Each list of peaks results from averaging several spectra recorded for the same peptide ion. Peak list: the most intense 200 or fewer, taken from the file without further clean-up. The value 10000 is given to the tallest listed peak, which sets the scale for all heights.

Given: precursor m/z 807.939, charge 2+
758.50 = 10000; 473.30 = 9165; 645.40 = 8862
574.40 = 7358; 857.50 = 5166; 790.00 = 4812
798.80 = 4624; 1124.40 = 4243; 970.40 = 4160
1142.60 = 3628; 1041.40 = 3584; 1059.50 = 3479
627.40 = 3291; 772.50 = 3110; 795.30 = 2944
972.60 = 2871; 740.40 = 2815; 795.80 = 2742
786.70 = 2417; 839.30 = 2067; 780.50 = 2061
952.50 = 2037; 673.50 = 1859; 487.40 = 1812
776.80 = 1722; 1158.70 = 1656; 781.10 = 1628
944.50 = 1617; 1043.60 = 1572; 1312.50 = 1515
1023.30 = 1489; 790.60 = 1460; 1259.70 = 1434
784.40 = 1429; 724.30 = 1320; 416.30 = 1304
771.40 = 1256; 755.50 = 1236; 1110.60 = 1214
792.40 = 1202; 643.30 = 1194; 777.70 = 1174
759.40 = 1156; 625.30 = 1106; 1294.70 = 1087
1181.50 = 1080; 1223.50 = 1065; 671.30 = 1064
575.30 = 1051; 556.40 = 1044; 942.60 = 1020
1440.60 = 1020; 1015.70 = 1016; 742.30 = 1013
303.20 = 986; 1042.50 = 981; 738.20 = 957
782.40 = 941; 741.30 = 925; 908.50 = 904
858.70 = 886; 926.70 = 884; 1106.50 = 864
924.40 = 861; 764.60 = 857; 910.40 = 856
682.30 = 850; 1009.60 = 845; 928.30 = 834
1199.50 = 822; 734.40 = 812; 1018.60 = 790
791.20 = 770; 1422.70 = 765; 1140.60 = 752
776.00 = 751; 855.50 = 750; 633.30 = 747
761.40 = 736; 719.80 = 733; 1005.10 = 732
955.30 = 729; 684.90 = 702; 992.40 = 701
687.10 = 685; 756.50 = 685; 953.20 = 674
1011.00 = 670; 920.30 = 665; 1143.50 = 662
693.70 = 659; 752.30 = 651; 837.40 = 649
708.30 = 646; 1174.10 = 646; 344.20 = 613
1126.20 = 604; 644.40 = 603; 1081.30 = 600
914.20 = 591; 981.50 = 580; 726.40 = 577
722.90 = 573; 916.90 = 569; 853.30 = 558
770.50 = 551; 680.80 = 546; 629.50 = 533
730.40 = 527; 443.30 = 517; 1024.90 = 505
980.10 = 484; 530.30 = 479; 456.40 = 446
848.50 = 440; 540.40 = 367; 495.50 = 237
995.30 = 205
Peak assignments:
- y2, 303.20
- y3, 416.30
- y4, 473.30
- y5, 574.40
- y6, 645.40
- y7, 758.50
- y8, 857.50
- y9, 944.50
- y10, 1059.50
- y10^2, 530.30
- y11, 1158.70
- b3, 344.20
- b5, 556.40
- b6, 671.30
- b9, 970.40
- b10, 1041.40
- b11, 1142.60
- b12, 1199.50
- b14, 1440.60
- y4-NH3, 456.40
- y11-H2O, 1140.60
- b9-H2O, 952.50
- b12-H2O, 1181.50
- b13-H2O, 1294.70
- b14-H2O, 1422.70
- a6, 643.30
- a7, 730.40
- y6-H2O or y12-H2O^2, 627.40
- b7-H2O or y7-H2O, 740.40
- precursor-H2O^2, 798.80
- y5+i, 575.30
- y7+i, 759.40
- b10+i, 1042.50
- b11+i, 1143.50
Possible identities:
* LDDIVDSVLATGIQR, very strong
Molecular formula: C69H119N19O25
Protein match: Endocytosis protein end4 (end4, Q9P6L5)
Position in protein: 686-700
Order not fixed by the main ion series: L1-D3

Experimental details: Species: Schizosaccharomyces pombe. Method used for fragmentation: CID. Fragment masses are of low resolution, good to about 0.5 m/z.